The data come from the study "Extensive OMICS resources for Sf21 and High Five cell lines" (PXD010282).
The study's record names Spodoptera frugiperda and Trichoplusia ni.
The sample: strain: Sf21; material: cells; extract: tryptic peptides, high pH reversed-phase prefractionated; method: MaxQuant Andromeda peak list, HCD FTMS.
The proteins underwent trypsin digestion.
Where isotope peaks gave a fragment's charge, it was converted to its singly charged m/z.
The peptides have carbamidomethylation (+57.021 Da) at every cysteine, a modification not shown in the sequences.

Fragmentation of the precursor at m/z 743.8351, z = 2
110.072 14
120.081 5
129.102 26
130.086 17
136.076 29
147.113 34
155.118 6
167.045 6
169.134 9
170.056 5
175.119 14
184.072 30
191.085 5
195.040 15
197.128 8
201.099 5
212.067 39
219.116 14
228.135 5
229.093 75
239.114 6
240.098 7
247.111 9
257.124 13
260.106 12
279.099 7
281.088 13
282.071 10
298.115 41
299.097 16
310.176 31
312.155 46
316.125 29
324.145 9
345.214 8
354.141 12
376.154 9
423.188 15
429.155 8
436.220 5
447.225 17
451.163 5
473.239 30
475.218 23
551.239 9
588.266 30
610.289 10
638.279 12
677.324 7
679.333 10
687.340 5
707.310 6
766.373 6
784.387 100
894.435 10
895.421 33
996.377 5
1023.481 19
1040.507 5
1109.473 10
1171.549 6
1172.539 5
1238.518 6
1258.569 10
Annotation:
147.11: y1+ +K
310.18: y2+ +Y
473.24: y3+ +Y
588.27: y4+ +D
687.34: y5+ +V
784.39: y6+ +P
1040.51: y8+ +QQ
1171.55: y9+ +M
1258.57: y10+ +S
229.09: b2+ +NN
316.13: b3+ +S
129.10: y1-H2O+
130.09: y1-NH3+
766.37: y6-H2O+
894.44: y7-H2O+
895.42: y7-NH3+
1023.48: y8-NH3+
212.07: b2-NH3+
298.12: b3-H2O+
299.10: b3-NH3+
429.16: b4-H2O+
201.10: a2+
169.13: int. PV-CO
197.13: int. PV
257.12: int. QQ
260.11: int. MQ
279.10: int. DY
312.16: int. PVD
475.22: int. PVDY
638.28: int. PVDYY
136.08: imm. Y
Match: NNSMQQPVDYYK, probability 0.99
Modified residues: none | Elemental formula: C64H95N17O22S | Theoretical neutral mass: 1485.6558 Da | Error: -0.1 ppm | Explained intensity: 70% | Backbone bonds with an ion: 9 of 11 | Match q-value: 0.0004 | Measured neutral mass: 1485.656 Da | Residues whose order the peaks leave open: none